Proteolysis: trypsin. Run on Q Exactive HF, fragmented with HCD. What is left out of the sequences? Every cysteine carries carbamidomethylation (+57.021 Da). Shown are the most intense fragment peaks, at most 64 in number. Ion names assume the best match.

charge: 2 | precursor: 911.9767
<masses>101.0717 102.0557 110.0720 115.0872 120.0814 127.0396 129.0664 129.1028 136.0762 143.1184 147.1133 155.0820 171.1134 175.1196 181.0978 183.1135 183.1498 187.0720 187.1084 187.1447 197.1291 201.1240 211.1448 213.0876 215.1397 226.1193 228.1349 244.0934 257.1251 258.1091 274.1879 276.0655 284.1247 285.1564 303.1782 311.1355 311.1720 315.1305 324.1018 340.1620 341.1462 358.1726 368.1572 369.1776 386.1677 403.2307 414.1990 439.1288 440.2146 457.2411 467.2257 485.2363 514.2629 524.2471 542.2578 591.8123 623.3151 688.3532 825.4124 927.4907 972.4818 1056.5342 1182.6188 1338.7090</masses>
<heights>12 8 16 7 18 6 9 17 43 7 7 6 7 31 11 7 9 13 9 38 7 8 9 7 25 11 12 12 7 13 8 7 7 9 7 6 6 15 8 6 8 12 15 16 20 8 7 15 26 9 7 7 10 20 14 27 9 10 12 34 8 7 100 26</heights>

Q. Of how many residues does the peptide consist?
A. A total of 18 residues.

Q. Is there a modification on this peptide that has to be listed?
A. No, none.

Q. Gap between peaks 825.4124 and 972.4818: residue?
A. A gap of 147.0694 fits phenylalanine (F), residue mass 147.0684.

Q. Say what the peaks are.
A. {"175.12": "y1+", "303.18": "y3+", "688.35": "y6+", "825.41": "y7+", "972.48": "y8+", "1182.62": "y10+", "591.81": "y10++", "1338.71": "y12+", "129.07": "b2+", "258.11": "b3+", "315.13": "b4+", "386.17": "b5+", "485.24": "b6+", "542.26": "b7+", "368.16": "b5-H2O+", "467.23": "b6-H2O+", "524.25": "b7-H2O+", "623.32": "b8-H2O+", "101.07": "a2+", "358.17": "a5+", "457.24": "a6+", "514.26": "a7+", "143.12": "internal AV-CO", "171.11": "internal AV", "183.15": "internal PL-CO", "187.07": "internal GE", "197.13": "internal VP", "211.14": "internal PL", "228.13": "internal GAV", "244.09": "internal GEG", "285.16": "internal GAVG", "102.06": "immonium E", "110.07": "immonium H", "120.08": "immonium F"}

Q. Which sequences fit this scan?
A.
- AGEGAVGVPLFHAQWGAR	almost certain

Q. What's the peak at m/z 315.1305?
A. mz=315.1305; ion=b4+; description=the first 4 residues (AGEG), charge 1+

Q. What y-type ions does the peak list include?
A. y1, y3, y6, y7, y8, y10 and y12.